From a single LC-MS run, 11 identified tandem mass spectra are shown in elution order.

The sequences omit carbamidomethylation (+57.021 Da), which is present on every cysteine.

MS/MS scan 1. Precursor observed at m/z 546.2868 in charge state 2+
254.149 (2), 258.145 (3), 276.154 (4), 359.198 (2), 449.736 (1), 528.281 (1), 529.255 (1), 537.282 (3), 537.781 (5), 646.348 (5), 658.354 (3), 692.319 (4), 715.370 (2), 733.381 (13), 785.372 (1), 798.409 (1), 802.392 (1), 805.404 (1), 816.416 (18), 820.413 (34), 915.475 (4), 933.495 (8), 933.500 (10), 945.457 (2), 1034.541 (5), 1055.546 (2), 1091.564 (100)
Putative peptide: GTLSSVRDEK
P(correct): 0.99
Precursor error: -2.6 ppm; Bonds covered: 7 of 9; Protein: Tryptophanase (Amuc_1995, B2UP35); Taxon: Akkermansia muciniphila; Measured neutral mass: 1090.559 Da
Peak labels: y2 at 276.154, y5 at 646.348, y6 at 733.381, y7 at 820.413, y8 at 933.500, y9 at 1034.541, b4 at 359.198, b8 at 816.416, b9 at 945.457, y2-H2O at 258.145, y6-H2O at 715.370, y7-H2O at 802.392, y8-H2O at 915.475, b3-H2O at 254.149, b8-H2O at 798.409, precursor-H2O^2 at 537.282, precursor-NH3^2 at 537.781, precursor at 1091.564

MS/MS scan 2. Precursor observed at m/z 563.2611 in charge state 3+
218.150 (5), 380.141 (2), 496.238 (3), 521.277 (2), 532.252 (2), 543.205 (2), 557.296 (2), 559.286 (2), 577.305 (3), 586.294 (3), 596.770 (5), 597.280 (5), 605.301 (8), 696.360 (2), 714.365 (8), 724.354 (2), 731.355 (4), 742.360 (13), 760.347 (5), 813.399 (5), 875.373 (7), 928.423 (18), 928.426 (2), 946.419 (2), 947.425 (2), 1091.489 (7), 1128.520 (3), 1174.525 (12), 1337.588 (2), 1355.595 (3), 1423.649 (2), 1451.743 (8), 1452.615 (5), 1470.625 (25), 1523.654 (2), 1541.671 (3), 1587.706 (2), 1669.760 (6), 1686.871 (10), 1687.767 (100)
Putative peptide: TYRPSHADYTYDAK
P(correct): 0.99
Precursor error: -1.4 ppm; Bonds covered: 10 of 13; Protein: Chorismate synthase (aroC, B2UNJ5); Taxon: Akkermansia muciniphila; Measured neutral mass: 1686.761 Da
Peak labels: y2 at 218.150, y4 at 496.238, y5 at 597.280, y6 at 760.347, y7 at 875.373, y8 at 946.419, y12 at 1423.649, b5 at 605.301, b6 at 742.360, b7 at 813.399, b8 at 928.426, b9 at 1091.489, b10^2 at 596.770, b11 at 1355.595, b12 at 1470.625, b13 at 1541.671, b6-H2O at 724.354, b10-H2O at 1174.525, b11-H2O at 1337.588, b12-H2O at 1452.615, b13-H2O at 1523.654, a5 at 577.305, a6 at 714.365, precursor at 1687.767, DYT internal at 380.141, DYTY internal at 543.205, y8 iso1 at 947.425

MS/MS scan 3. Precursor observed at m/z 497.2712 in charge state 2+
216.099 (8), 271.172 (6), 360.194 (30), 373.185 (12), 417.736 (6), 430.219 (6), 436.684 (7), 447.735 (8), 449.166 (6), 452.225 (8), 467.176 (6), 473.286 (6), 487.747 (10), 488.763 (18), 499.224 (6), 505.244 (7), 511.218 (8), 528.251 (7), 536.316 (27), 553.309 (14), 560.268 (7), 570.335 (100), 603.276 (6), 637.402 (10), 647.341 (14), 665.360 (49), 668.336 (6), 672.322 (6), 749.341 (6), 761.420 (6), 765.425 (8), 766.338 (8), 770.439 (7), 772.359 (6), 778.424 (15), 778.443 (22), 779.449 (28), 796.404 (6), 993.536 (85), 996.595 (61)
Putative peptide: TNIEFNKK
P(correct): 0.90
Precursor error: -1.3 ppm; Bonds covered: 3 of 7; Protein: Capsular exopolysaccharide family (Amuc_1413, B2UKW3); Taxon: Akkermansia muciniphila; Measured neutral mass: 992.528 Da
Peak labels: y4 at 536.316, y5 at 665.360, y6 at 778.443, b2 at 216.099, y5-H2O at 647.341, y6-NH3 at 761.420, precursor-NH3^2 at 488.763, precursor at 993.536

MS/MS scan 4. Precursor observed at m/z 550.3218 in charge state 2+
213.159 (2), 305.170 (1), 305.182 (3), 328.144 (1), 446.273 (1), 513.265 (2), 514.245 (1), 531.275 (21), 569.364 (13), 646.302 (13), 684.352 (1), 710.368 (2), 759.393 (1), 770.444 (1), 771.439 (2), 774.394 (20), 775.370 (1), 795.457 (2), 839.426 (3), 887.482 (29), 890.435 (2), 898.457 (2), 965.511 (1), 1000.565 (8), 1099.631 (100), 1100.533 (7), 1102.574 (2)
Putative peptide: VILKDPETGK
P(correct): 0.99
Precursor error: +0.5 ppm; Bonds covered: 6 of 9; Protein: DUF58 domain-containing protein (Amuc_1780, B2UMP2); Taxon: Akkermansia muciniphila; Measured neutral mass: 1098.629 Da
Peak labels: y3 at 305.182, y5 at 531.275, y6 at 646.302, y7 at 774.394, y8 at 887.482, y9 at 1000.565, b2 at 213.159, b5 at 569.364, b7 at 795.457, y5-H2O at 513.265, y5-NH3 at 514.245, precursor at 1099.631

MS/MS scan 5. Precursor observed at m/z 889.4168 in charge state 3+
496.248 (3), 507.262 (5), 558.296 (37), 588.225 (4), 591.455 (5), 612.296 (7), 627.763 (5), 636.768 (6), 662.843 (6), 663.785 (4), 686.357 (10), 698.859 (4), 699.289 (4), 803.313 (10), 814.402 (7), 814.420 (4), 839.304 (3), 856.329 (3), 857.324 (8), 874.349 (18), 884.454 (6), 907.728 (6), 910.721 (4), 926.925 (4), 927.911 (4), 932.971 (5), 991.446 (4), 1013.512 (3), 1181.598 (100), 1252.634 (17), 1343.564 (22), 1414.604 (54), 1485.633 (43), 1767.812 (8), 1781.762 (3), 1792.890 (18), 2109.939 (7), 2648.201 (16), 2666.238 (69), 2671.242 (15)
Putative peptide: NNETENTAPATEAAAPAQAQQPATGGR
P(correct): 0.90
Precursor error: -1.6 ppm; Bonds covered: 10 of 26; Protein: Small ribosomal subunit protein uS5 (rpsE, A0A2N8I790); Taxon: Akkermansia muciniphila; Measured neutral mass: 2665.229 Da
Peak labels: y6 at 558.296, y7 at 686.357, y8 at 814.420, y10 at 1013.512, y10^2 at 507.262, y12 at 1181.598, y13 at 1252.634, y19 at 1792.890, b5 at 588.225, b7 at 803.313, b8 at 874.349, b13 at 1343.564, b14 at 1414.604, b15 at 1485.633, b8-H2O at 856.329, b8-NH3 at 857.324, precursor at 2666.238, PAQAQ internal at 496.248

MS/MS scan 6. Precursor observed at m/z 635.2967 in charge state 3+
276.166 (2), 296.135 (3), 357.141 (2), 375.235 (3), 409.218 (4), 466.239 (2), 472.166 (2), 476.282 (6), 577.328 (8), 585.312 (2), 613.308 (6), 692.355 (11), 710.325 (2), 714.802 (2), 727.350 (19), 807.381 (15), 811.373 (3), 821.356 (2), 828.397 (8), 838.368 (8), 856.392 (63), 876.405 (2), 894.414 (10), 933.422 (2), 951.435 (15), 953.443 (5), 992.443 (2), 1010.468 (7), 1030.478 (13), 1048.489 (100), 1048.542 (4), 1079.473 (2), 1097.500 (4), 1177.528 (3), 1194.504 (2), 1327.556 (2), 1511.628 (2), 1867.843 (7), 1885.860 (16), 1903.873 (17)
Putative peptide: TGHIGFNEPGSDDTTVTR
P(correct): 0.99
Precursor error: -1.3 ppm; Bonds covered: 14 of 17; Protein: Glucosamine-6-phosphate deaminase (nagB, B2UN29); Taxon: Akkermansia muciniphila; Measured neutral mass: 1902.868 Da
Peak labels: y2 at 276.166, y3 at 375.235, y4 at 476.282, y5 at 577.328, y6 at 692.355, y7 at 807.381, y8 at 894.414, y9 at 951.435, y10 at 1048.489, y11 at 1177.528, b3 at 296.135, b4 at 409.218, b5 at 466.239, b6 at 613.308, b7 at 727.350, b8 at 856.392, b9 at 953.443, b10 at 1010.468, b11 at 1097.500, b13 at 1327.556, b14^2 at 714.802, y8-H2O at 876.405, y9-H2O at 933.422, y10-H2O at 1030.478, b7-NH3 at 710.325, b12-H2O at 1194.504, b15-H2O at 1511.628, a6 at 585.312, a8 at 828.397, precursor at 1903.873, PGSD internal at 357.141, PGSDD internal at 472.166

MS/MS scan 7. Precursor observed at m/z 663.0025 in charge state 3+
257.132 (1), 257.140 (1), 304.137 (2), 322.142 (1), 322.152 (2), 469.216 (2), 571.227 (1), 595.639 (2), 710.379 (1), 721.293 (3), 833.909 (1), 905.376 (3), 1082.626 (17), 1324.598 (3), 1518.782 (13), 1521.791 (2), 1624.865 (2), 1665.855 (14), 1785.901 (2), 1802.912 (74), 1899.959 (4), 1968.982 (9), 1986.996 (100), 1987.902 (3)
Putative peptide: SPHFTGYDLRPELTPTR
P(correct): 0.90
Precursor error: -5.2 ppm; Bonds covered: 5 of 16; Protein: Glycosyl hydrolase family 98 putative carbohydrate-binding module domain-containing protein (Amuc_0026, B2UL84); Taxon: Akkermansia muciniphila; Measured neutral mass: 1985.986 Da
Peak labels: y9 at 1082.626, y13 at 1518.782, y14 at 1665.855, y15 at 1802.912, y16 at 1899.959, b3 at 322.152, b4 at 469.216, b8 at 905.376, y15-NH3 at 1785.901, b3-H2O at 304.137, precursor at 1986.996

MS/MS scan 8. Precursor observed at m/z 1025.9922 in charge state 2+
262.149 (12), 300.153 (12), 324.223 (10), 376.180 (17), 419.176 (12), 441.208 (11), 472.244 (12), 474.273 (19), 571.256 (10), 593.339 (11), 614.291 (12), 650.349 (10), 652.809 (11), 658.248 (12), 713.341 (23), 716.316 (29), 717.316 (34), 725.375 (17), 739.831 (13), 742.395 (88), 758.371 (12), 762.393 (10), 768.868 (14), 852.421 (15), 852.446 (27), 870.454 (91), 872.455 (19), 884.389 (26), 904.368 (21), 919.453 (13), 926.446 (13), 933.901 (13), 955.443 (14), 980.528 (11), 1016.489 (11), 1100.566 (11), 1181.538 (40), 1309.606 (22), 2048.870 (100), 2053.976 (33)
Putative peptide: ETSTPLLQPEAPAPQSQEQ
P(correct): 0.90
Precursor error: -7.6 ppm; Bonds covered: 5 of 18; Protein: RNP-1 like RNA-binding protein (Amuc_0967, B2UQR4); Taxon: Akkermansia muciniphila; Measured neutral mass: 2049.970 Da
Peak labels: y6 at 716.316, y9 at 955.443, y11 at 1181.538, y12 at 1309.606, b4 at 419.176, b7 at 742.395, b8 at 870.454, b8-H2O at 852.446, PQSQ internal at 441.208

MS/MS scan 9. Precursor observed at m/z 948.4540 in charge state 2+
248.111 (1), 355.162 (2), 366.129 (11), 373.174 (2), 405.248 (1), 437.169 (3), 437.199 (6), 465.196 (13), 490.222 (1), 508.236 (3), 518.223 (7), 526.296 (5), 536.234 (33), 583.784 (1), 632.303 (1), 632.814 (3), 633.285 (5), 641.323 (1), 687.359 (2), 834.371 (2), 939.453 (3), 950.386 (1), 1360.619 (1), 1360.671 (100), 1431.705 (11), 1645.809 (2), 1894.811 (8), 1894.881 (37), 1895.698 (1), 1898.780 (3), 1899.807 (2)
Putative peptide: SYDVAPPPLAEDDPANPK
P(correct): 0.90
Precursor error: -0.8 ppm; Bonds covered: 8 of 17; Protein: 2,3-bisphosphoglycerate-dependent phosphoglycerate mutase (gpmA, B2UQ72); Taxon: Akkermansia muciniphila; Measured neutral mass: 1894.893 Da
Peak labels: y5 at 526.296, y6 at 641.323, y11^2 at 583.784, y13 at 1360.671, y14 at 1431.705, y16 at 1645.809, b3 at 366.129, b4 at 465.196, b5 at 536.234, b6 at 633.285, b5-H2O at 518.223, a4 at 437.199, a5 at 508.236, precursor-H2O^2 at 939.453, PPPL internal at 405.248

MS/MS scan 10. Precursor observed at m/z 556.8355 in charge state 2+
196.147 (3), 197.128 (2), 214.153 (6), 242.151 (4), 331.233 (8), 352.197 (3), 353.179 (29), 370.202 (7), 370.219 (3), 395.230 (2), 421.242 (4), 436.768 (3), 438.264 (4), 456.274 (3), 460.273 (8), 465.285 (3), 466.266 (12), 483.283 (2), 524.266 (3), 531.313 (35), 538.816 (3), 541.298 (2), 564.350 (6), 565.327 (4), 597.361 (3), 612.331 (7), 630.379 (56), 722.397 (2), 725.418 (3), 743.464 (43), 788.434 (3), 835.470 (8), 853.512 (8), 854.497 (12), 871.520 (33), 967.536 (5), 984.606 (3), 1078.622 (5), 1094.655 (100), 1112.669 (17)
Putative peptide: QLQIVAEAIK
P(correct): 0.99
Precursor error: -3.3 ppm; Bonds covered: 7 of 9; Protein: OmpA/MotB domain protein (Amuc_0682, B2UPY4); Taxon: Akkermansia muciniphila; Measured neutral mass: 1111.656 Da
Peak labels: y3 at 331.233, y4 at 460.273, y5 at 531.313, y6 at 630.379, y7 at 743.464, y8 at 871.520, y9 at 984.606, b2 at 242.151, b3 at 370.202, y8-H2O at 853.512, y8-NH3 at 854.497, b3-H2O at 352.197, b3-NH3 at 353.179, b4-H2O at 465.285, b4-NH3 at 466.266, b5-H2O at 564.350, b5-NH3 at 565.327, b8-H2O at 835.470, a2 at 214.153, precursor at 1112.669

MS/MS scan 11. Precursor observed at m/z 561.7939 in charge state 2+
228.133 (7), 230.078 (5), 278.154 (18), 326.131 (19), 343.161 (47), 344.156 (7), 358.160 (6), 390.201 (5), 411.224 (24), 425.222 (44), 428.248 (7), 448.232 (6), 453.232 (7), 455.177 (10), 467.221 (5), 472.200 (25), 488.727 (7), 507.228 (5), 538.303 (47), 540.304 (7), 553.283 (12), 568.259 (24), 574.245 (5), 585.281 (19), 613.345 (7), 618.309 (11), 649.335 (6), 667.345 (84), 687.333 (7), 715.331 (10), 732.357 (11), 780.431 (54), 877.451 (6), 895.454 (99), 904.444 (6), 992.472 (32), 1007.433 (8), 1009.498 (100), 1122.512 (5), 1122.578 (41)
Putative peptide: INDLELFMK
P(correct): 0.99
Precursor error: -5.2 ppm; Bonds covered: 7 of 8; Protein: Uncharacterized protein (Amuc_2155, B2UPT5); Taxon: Akkermansia muciniphila; Measured neutral mass: 1121.573 Da
Peak labels: y2 at 278.154, y3 at 425.222, y4 at 538.303, y5 at 667.345, y6 at 780.431, y7 at 895.454, y7^2 at 448.232, y8 at 1009.498, b2 at 228.133, b3 at 343.161, b5 at 585.281, y5-H2O at 649.335, y7-H2O at 877.451, y8-NH3 at 992.472, b3-NH3 at 326.131, b5-NH3 at 568.259, precursor-NH3^2 at 553.283, precursor at 1122.578, ND internal at 230.078, DLE internal at 358.160, ELF internal at 390.201, NDLE internal at 472.200

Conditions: The sample originates from Akkermansia muciniphila ATCC BAA-835. Sample conditions: strain: ATCC BAA-835; treatment: monoculture; medium: BHI base medium; material: cell pellet; time: 24 h. Digestion of the proteins employed trypsin. MS/MS acquired on timsTOF Pro.